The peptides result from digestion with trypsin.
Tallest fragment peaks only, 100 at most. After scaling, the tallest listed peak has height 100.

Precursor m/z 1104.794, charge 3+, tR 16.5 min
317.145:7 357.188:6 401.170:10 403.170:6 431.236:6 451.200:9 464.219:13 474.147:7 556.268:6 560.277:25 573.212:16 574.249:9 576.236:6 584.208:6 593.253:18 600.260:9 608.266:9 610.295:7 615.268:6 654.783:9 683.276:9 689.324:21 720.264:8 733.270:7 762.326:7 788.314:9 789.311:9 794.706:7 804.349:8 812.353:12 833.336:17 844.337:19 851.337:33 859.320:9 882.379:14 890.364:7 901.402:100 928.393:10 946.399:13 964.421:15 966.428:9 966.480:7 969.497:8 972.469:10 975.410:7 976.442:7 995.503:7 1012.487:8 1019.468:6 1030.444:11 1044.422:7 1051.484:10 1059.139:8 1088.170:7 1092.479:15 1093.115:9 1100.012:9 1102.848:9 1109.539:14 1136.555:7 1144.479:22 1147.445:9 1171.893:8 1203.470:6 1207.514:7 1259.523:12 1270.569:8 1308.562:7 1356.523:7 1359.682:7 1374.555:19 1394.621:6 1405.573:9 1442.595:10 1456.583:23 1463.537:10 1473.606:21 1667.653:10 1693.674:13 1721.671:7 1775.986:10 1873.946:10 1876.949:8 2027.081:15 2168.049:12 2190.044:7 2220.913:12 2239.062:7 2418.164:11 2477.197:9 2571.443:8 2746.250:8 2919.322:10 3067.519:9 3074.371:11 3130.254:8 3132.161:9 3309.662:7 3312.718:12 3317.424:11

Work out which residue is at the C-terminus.
Alanine (A)

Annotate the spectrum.
ion	m/z
y(8)	901.402
b(7)	851.337
y(5)	560.277
y(13)-NH3	1456.583
y(10)	1144.479
y(6)	689.324
y(13)	1473.606
y(12)	1374.555
b(5)	593.253
b(7)-H2O	833.336
b(8)	964.421
b(8)-H2O	946.399
b(4)	464.219
y(11)	1259.523
y(9)	1030.444
int EDGV	401.170
y(17)-H2O 2+	928.393
y(8) 2+	451.200
y(7)	804.349
y(12)-H2O	1356.523
b(10)	1207.514
b(11)	1308.562
y(19)-H2O 2+	1044.422
b(3)	317.145
int DDNE	474.147
y(4)	431.236
b(5)-NH3	576.236

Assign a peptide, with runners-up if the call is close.
TTNFEEEIENTMEDGVVDDNEPDEEANRA
Estimated probability: 99%
Alternatives: none

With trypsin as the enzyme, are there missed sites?
1 missed, following R28.